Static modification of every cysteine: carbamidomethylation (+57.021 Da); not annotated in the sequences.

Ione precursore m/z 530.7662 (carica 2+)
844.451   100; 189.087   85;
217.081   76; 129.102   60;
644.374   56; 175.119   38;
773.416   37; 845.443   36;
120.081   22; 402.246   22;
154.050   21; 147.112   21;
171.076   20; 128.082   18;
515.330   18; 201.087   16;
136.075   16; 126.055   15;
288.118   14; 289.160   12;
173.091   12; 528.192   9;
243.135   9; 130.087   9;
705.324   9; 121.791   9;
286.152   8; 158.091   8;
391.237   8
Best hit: SEAEEILNR
Confidence: 0.99
Mods: none
Chemical formula: C43H73N13O18
Error: -1.7 ppm
Explained intensity: 65%
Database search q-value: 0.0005
Measured neutral mass: 1059.518 Da
Stretches of unproven order: S1-E2
Peak identities:
- y7, 844.451
- a2, 189.087
- b2, 217.081
- y5, 644.374
- y1, 175.119
- y6, 773.416
- y3, 402.246
- y4, 515.330
- int(EA), 201.087
- b3, 288.118
- y2, 289.160
- int(EA-CO), 173.091
- b5-H2O, 528.192
- int(EI), 243.135
- y1-NH3, 158.091

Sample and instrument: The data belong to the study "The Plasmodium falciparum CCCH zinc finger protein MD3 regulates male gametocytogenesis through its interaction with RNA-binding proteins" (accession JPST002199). Sample conditions: organism: Plasmodium falciparum. Digest: trypsin. Note that fragmentation was by HCD.